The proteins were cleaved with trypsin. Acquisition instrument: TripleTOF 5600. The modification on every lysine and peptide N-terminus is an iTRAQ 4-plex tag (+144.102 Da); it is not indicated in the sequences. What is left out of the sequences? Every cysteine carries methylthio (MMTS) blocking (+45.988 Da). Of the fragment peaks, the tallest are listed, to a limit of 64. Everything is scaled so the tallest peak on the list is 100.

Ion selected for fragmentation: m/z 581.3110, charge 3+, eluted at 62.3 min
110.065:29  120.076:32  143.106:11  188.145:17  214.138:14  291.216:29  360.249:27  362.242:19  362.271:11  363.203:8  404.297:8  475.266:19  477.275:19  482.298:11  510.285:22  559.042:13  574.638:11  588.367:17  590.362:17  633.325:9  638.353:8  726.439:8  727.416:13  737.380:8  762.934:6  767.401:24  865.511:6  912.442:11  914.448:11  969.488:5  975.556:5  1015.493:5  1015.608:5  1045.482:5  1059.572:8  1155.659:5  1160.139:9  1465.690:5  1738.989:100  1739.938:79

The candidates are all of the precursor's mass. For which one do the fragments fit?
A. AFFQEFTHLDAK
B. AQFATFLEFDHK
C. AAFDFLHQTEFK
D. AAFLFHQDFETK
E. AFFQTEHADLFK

It's A: AFFQEFTHLDAK.

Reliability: 99%
Interpreted peaks: 291.216 is y1+, 477.275 is y3+, 510.285 is b3+, 590.362 is y4+, 633.325 is b9++, 638.353 is b4+, 727.416 is y5+, 914.448 is b6+, 975.556 is y7+, 1015.493 is b7+